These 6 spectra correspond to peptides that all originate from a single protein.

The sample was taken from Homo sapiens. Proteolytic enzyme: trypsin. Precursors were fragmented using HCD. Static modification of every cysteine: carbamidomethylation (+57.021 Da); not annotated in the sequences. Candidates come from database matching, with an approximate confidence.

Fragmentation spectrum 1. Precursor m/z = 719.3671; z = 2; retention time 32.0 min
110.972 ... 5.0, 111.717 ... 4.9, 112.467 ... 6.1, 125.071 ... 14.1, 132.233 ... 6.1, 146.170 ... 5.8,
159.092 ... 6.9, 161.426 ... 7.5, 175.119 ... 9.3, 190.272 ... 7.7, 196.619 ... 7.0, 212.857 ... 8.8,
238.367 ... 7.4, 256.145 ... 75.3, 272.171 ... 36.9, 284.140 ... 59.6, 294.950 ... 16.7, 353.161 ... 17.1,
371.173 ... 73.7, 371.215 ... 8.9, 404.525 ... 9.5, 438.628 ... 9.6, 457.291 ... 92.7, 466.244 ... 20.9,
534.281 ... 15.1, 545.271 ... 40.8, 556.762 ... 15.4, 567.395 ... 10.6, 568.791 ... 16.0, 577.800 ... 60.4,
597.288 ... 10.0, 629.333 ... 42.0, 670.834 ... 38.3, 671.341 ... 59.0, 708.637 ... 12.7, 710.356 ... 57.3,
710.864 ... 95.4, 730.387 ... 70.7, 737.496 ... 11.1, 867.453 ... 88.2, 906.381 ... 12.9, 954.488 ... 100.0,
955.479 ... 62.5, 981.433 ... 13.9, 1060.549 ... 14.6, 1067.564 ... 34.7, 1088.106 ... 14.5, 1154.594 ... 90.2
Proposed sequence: PWSLSHTGDGKPR - 99%
Annotated peaks: y9+ 954.49; precursor-NH3++ 710.86; y4+ 457.29; y11+ 1154.59; y8+ 867.45; a2+ 256.15; b3+ 371.17; y7+ 730.39; y11++ 577.80; b2+ 284.14; y12++ 13C 671.34; precursor-H2O++ 710.36; y6+ 629.33; y12++ 670.83; y2+ 272.17; y10+ 1067.56; b4-H2O+ 466.24; b3-H2O+ 353.16; y11-H2O++ 568.79; y10++ 534.28; b9+ 981.43; y1+ 175.12; imm(W) 159.09

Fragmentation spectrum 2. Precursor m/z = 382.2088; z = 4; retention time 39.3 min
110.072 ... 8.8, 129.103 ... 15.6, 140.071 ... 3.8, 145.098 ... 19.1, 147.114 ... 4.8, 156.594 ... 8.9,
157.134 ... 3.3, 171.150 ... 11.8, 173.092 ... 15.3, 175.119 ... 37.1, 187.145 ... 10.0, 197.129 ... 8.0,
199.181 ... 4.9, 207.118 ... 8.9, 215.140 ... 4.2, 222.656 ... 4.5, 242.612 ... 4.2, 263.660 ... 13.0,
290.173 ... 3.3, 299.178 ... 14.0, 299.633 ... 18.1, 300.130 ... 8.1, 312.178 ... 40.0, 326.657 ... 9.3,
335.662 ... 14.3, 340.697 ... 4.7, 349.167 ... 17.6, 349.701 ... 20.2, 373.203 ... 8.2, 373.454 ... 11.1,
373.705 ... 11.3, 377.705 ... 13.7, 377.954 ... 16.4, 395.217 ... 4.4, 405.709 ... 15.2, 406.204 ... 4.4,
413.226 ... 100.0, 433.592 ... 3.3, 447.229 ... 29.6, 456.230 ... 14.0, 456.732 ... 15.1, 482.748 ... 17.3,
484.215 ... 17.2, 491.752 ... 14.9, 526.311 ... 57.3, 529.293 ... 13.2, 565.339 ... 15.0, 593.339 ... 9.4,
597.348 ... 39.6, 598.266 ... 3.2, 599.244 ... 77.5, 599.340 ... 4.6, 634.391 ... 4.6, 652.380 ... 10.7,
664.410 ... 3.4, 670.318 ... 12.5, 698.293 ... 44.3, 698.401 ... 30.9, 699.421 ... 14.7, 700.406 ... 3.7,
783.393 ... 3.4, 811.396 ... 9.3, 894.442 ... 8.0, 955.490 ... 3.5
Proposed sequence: QTDRDVITALTHR - 99%
Annotated peaks: y3+ 413.23; b5-NH3+ 599.24; y4+ 526.31; y2+ 312.18; y5+ 597.35; y1+ 175.12; y6+ 698.40; y6++ 349.70; TA-CO internal 145.10; b5-H2O++ 299.63; b6-H2O++ 349.17; b4-NH3+ 484.22; precursor-NH3++++ 377.95; TA internal 173.09; b7-H2O++ 405.71; b8-H2O++ 13C 456.73; b9-H2O++ 491.75; b8-H2O++ 456.23; y5++ 299.18; precursor-H2O++++ 377.71; y4++ 263.66; IT-CO internal 187.15; b7-NH3+ 811.40; y2++ 156.59; y3++ 207.12; imm(H) 110.07; IT-H2O internal 197.13; y6-H2O++ 340.70; b7-NH3++ 406.20; y3-H2O+ 395.22; IT internal 215.14; b4-NH3++ 242.61; y5-H2O++ 290.17

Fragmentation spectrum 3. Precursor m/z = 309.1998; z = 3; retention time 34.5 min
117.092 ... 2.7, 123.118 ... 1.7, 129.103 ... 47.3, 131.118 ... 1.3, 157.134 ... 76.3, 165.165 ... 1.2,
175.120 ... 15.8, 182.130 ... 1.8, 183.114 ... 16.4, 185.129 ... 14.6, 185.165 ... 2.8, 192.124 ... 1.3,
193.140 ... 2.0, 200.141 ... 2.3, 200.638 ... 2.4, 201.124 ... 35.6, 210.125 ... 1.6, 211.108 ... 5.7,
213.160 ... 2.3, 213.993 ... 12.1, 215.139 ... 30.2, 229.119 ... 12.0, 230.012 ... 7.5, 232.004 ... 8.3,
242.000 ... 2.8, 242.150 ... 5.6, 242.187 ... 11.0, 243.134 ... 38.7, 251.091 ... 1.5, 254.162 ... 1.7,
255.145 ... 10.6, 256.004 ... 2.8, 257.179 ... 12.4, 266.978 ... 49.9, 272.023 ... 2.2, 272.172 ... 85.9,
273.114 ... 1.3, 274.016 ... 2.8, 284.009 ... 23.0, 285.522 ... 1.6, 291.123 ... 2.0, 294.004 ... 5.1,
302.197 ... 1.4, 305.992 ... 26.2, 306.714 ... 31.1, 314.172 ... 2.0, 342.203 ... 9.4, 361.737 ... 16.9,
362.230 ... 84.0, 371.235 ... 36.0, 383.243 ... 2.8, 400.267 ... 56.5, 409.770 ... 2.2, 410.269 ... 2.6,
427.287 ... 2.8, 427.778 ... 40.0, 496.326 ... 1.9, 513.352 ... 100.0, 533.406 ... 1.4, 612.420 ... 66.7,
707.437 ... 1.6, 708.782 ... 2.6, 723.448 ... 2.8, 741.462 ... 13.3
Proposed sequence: ALQ[+0.9840]VLKPR - 99%
Annotated peaks: y4+ 513.35; y2+ 272.17; a2+ 157.13; y5+ 612.42; y3+ 400.27; y7++ 427.78; LQ[+0.9840] internal 243.13; y6++ 371.24; Q[+0.9840]V-CO internal 201.12; y5++ 306.71; LQ[+0.9840]-CO internal 215.14; y1+ 175.12; b2+ 185.13; y6+ 741.46; y4++ 257.18; Q[+0.9840]V internal 229.12; LK internal 242.19; y2-NH3+ 255.15; LQ[+0.9840]V internal 342.20; y3-NH3+ 383.24; VL-CO internal 185.17; y3++ 200.64; VL internal 213.16; b3+ 314.17; y4-NH3+ 496.33; y2-H2O+ 254.16; y7+++ 285.52; y3-NH3++ 192.12

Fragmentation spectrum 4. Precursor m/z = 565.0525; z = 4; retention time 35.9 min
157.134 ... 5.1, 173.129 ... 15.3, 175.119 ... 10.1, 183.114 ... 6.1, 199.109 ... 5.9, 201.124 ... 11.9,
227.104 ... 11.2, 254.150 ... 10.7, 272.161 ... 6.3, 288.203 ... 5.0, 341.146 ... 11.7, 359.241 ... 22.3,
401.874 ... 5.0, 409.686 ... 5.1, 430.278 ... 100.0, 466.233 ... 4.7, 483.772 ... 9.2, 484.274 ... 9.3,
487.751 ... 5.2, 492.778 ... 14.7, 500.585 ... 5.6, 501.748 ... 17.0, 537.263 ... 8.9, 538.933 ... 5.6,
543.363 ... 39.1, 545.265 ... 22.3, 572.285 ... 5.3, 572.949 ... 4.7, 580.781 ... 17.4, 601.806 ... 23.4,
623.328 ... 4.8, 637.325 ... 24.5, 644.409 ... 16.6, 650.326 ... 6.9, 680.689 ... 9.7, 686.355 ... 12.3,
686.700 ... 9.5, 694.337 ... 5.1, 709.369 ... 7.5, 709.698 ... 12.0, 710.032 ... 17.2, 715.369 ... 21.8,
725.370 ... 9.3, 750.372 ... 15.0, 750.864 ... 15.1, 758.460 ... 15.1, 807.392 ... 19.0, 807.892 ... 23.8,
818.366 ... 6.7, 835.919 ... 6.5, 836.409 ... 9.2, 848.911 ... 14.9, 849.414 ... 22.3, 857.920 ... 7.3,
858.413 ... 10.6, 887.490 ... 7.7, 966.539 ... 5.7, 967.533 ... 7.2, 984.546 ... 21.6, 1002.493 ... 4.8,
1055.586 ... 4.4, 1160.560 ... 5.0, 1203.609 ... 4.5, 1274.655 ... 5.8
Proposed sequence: ISAIAHRGGSHDAPENTLAAIR - 99%
Annotated peaks: y4+ 430.28; y5+ 543.36; b13++ 637.33; b16++ 13C 807.89; b12++ 601.81; y3+ 359.24; b17-H2O++ 13C 849.41; y21+++ 715.37; y9+ 984.55; b16++ 807.39; y6+ 644.41; a2+ 173.13; y7+ 758.46; b15++ 750.37; b17-H2O++ 848.91; y9++ 492.78; y20+++ 686.36; b2+ 201.12; PEN internal 341.15; PE internal 227.10; b3-H2O+ 254.15; y1+ 175.12; y9-H2O++ 13C 484.27; y9-H2O++ 483.77; y8+ 887.49; b17++ 857.92; b3+ 272.16; b2-H2O+ 183.11; PE-CO internal 199.11; y9-H2O+ 966.54; b15+++ 500.59; b17+++ 572.29; y2+ 288.20; y10+ 1055.59

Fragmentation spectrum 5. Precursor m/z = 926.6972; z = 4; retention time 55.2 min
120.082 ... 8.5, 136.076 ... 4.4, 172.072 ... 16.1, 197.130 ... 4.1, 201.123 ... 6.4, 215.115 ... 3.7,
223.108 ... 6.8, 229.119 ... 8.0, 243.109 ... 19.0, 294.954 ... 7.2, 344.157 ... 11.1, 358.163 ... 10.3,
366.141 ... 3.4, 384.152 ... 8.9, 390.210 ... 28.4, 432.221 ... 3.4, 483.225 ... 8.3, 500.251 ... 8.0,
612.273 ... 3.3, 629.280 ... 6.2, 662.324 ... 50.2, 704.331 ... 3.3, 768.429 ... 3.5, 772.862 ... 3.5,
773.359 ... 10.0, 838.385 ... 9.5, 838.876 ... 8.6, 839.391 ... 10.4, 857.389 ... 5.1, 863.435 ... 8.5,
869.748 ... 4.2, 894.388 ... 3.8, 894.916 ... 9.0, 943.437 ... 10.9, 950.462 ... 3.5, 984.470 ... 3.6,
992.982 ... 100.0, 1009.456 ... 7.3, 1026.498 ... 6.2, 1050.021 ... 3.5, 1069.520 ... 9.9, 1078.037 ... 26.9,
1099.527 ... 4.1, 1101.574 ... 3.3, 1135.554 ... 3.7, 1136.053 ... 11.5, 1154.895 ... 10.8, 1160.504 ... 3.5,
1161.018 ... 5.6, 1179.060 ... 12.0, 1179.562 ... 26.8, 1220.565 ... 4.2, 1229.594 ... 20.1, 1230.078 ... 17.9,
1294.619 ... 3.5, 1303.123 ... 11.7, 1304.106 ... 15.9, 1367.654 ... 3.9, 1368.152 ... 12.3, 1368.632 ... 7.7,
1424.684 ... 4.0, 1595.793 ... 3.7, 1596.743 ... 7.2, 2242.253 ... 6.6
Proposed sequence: NGATGVELDIEFTSDGIPVLMHDNTVDRTTDGTGR - 99%
Annotated peaks: y18++ 992.98; y18+++ 662.32; y4+ 390.21; y20++ 1078.04; y22++ 13C 1179.56; y23++ 1229.59; b3+ 243.11; b2+ 172.07; y25++ 13C 1368.15; y22++ 1179.06; y24++ 1303.12; b4+ 344.16; b9-H2O+ 839.39; ELD internal 358.16; y20-NH3++ 1069.52; y15++ 838.39; y16++ 894.92; b5-NH3+ 384.15; y8+ 863.44; imm(F) 120.08; b6-NH3+ 483.23; VE internal 229.12; b6+ 500.25; TV internal 201.12; b7+ 629.28; b9+ 857.39; y23-H2O++ 1220.57; PV internal 197.13; b11+ 1099.53; y25++ 1367.65; a3+ 215.12; y21++ 1135.55; y18-NH3++ 984.47; y14++ 772.86; y24-NH3++ 1294.62; y8++ 432.22; y13++ 704.33; b7-NH3+ 612.27

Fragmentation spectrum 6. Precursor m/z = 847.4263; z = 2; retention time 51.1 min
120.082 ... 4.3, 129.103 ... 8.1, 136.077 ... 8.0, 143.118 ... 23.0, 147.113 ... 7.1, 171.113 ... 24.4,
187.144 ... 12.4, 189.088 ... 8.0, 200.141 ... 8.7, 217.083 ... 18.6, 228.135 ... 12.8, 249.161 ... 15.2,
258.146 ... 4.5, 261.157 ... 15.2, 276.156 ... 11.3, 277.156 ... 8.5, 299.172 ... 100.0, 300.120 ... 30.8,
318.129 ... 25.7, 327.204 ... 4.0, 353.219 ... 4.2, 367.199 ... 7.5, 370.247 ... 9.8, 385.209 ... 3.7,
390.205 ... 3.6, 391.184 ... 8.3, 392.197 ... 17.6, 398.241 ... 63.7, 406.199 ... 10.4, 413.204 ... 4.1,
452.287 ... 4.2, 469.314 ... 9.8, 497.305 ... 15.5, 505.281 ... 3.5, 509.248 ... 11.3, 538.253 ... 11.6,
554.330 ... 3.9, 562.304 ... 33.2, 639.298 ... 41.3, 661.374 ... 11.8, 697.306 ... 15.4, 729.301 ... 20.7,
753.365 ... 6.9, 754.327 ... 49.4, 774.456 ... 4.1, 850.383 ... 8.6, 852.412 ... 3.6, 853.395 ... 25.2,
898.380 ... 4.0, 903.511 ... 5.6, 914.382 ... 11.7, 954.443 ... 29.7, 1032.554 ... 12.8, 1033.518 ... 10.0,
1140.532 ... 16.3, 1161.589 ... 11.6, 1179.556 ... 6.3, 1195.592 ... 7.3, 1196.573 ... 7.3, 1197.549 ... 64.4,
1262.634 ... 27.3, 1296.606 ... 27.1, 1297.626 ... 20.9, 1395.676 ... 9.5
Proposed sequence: GIQVVGWTVN[+0.9840]TFDEK - 99%
Annotated peaks: b3+ 299.17; y10+ 1197.55; b4+ 398.24; y6+ 754.33; y5+ 639.30; y8+ 954.44; y11+ 1296.61; y7+ 853.40; b2+ 171.11; a2+ 143.12; N[+0.9840]T internal 217.08; y9+ 1140.53; b5+ 497.31; QV internal 228.14; y4+ 538.25; y2+ 276.16; a5+ 469.31; a4+ 370.25; y12+ 1395.68; QV-CO internal 200.14; y3+ 391.18; y1-H2O+ 129.10; N[+0.9840]T-CO internal 189.09; y1+ 147.11; y13-H2O++ 753.37; y2-H2O+ 258.15; imm(F) 120.08; QVV internal 327.20; b6+ 554.33

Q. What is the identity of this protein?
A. Glycerophosphodiester phosphodiesterase 1 (GDE1, Q9NZC3).

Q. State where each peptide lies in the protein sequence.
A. ALQVLKPR (55-62), ISAIAHRGGSHDAPENTLAAIR (65-86), NGATGVELDIEFTSDGIPVLMHDNTVDRTTDGTGR (91-125), QTDRDVITALTHR (215-227), PWSLSHTGDGKPR (228-240), GIQVVGWTVNTFDEK (293-307).

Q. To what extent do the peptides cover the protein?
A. A total of 106 of 331 residues (32%).